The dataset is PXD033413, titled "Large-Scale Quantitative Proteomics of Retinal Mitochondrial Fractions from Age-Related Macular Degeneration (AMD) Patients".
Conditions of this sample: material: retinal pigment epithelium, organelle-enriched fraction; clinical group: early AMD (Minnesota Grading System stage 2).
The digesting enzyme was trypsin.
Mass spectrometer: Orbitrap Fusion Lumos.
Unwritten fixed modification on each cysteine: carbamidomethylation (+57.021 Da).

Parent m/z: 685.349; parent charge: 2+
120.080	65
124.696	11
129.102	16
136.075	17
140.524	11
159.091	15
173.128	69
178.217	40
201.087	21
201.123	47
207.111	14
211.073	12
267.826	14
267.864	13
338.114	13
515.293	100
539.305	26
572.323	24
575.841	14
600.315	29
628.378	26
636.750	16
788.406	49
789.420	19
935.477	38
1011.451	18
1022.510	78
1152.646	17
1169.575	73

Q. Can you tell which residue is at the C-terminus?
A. Arginine [R].

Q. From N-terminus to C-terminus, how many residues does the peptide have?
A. 12 residues.

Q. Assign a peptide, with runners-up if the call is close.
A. {"TVFSFCLPGSVR": 0.99}

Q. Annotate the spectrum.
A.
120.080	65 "F immonium"
124.696	11 "unknown"
129.102	16 "unknown"
136.075	17 "unknown"
140.524	11 "unknown"
159.091	15 "unknown"
173.128	69 "a2"
178.217	40 "unknown"
201.087	21 "unknown"
201.123	47 "b2"
207.111	14 "unknown"
211.073	12 "unknown"
267.826	14 "unknown"
267.864	13 "unknown"
338.114	13 "unknown"
515.293	100 "y5"
539.305	26 "unknown"
572.323	24 "unknown"
575.841	14 "unknown"
600.315	29 "unknown"
628.378	26 "y6"
636.750	16 "unknown"
788.406	49 "y7"
789.420	19 "unknown"
935.477	38 "y8"
1011.451	18 "unknown"
1022.510	78 "y9"
1152.646	17 "unknown"
1169.575	73 "y10"

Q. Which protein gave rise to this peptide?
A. Tectonic-3 (TCTN3, Q6NUS6), residues 116 to 127.